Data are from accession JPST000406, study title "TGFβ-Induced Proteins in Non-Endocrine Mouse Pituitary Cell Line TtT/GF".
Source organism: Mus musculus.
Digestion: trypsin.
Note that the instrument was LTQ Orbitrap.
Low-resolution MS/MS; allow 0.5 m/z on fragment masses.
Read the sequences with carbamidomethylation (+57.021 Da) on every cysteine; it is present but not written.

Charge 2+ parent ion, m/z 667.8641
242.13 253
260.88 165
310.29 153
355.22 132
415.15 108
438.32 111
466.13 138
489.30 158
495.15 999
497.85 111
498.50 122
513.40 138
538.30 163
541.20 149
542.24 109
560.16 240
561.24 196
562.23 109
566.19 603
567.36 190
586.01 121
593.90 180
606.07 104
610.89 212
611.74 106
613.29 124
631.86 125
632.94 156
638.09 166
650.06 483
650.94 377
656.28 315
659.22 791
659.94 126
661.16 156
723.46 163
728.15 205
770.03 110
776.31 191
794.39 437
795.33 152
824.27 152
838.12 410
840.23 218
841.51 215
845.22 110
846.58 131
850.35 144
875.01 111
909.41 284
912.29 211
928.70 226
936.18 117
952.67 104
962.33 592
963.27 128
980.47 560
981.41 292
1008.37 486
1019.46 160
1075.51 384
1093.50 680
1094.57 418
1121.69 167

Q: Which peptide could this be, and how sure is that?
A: {"LQLWDIAGQER(+6.02)": "99%"}

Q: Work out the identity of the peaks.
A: 242.13 (b2), 355.22 (b3), 438.32 (y3), 495.15 (y4), 541.20 (b4), 566.19 (y5), 567.36 (y5 13C), 656.28 (b5), 659.22 (precursor-H2O++), 776.31 (y7-H2O), 794.39 (y7), 795.33 (y7 13C), 980.47 (y8), 981.41 (y8 13C), 1093.50 (y9), 1094.57 (y9 13C)

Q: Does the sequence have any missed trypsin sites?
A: None were missed.

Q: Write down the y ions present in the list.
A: y3, y4, y5, y7, y8 and y9.

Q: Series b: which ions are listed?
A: b2, b3, b4 and b5.

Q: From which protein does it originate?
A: Ras-related protein Rab-7L1 (Rab29, Q91YQ1), residues 59 to 69; it is shared, with other genes numbering 2.